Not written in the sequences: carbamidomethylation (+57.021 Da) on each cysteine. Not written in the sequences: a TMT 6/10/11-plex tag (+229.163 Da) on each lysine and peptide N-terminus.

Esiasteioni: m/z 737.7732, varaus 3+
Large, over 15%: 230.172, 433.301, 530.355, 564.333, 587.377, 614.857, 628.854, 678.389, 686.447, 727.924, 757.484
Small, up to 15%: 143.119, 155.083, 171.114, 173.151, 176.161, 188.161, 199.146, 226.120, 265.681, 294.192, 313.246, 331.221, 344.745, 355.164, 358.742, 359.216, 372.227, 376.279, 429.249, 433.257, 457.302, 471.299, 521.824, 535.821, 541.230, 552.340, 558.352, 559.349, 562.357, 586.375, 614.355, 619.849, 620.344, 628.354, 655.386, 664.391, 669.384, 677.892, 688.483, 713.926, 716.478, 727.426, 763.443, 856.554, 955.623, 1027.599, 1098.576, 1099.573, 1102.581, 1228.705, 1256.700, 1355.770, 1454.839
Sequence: EKPQEGEVVAVGPGK - confident
Modifications: only the fixed ones; Molecular formula: C90[13C]12H170N21[15N]3O29; Error: +4.5 ppm; Matched intensity: 81%; Bond coverage: 13 of 14; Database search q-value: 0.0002; Organism: Desulfitobacterium hafniense; Neutral mass: 2210.298 Da; Residues whose order the peaks leave open: P3-Q4
Fragment ions:
mz,ion
143.119,internal VA-28
155.083,internal GP
171.114,internal VA
199.146,internal VV
226.120,internal PQ
230.172,intact tag
265.681,y3^2+
294.192,y4^2+
331.221,a1
355.164,internal PQE
358.742,b2^2+
359.216,b1
376.279,y1
433.301,y2
471.299,b4^2+
530.355,y3
535.821,b5^2+
541.230,internal PQEGE
564.333,b6^2+
587.377,y4
619.849,b7-18^2+
620.344,b7-17^2+
628.854,b7^2+
669.384,b8-18^2+
678.389,b8^2+
686.447,y5
688.483,a2
716.478,b2
727.924,b9^2+
757.484,y6
763.443,b10^2+
856.554,y7
955.623,y8
1228.705,a7
1256.700,b7
1355.770,b8
1454.839,b9

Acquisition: This one is from Desulfitobacterium hafniense DCB-2. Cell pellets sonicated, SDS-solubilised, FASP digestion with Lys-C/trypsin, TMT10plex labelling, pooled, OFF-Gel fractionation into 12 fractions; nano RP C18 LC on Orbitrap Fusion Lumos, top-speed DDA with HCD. Sample details: strain: DCB-2; material: cells; extract: OFF-Gel peptide fraction; fraction: 02. Proteins were digested with trypsin. Acquisition: HCD on Orbitrap Fusion Lumos.